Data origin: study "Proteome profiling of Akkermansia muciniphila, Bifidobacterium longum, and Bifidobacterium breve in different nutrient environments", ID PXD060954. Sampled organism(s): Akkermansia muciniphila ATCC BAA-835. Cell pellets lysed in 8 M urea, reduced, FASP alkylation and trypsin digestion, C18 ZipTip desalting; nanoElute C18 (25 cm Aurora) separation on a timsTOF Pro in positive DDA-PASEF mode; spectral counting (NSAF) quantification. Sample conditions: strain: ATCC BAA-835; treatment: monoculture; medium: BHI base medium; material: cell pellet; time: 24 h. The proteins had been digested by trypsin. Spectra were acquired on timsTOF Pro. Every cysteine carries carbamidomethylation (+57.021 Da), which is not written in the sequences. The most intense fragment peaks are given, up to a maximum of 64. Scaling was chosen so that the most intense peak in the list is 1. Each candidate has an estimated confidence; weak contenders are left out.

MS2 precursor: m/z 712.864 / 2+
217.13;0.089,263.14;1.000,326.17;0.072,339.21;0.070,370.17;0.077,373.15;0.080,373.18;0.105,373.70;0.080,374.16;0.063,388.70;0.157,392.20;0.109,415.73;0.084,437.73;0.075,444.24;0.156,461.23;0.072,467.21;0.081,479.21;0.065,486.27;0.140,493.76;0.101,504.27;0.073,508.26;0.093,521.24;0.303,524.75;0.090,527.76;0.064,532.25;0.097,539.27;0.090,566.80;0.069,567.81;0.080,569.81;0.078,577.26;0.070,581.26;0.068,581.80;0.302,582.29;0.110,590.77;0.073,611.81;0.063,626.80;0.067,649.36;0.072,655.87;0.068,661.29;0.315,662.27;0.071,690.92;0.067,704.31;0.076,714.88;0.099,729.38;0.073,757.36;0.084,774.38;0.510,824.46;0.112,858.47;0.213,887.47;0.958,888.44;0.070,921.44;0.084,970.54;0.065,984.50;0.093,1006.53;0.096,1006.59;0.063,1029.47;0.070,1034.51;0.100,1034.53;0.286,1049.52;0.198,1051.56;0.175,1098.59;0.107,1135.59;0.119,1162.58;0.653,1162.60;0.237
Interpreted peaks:
* 263.14 = y2+ +PF
* 532.25 = b4+
* 661.29 = b5+ +E
* 774.38 = b6+ +I
* 887.47 = b7+ +L
* 444.24 = b7++
* 1034.53 = b8+ +F
* 1162.60 = b9+ +Q
* 581.80 = b9++
* 373.18 = y3-H2O+
* 521.24 = y4-NH3+
* 757.36 = b6-NH3+
* 1098.59 = b9-CH4SO+
* 1006.53 = a8+
* 486.27 = internal-LFQP
Sequence: IRDM[+15.9949]EILFQPF [0.99]
PTMs: oxidation on M4
Elemental formula: C66H101N15O18S
Matched intensity: 49%
Backbone bonds with an ion: 6 of 10
Measured neutral mass: 1423.713 Da
Cleavage: one end was not made by the enzyme
Residues whose order the peaks leave open: I1-M4, P10-F11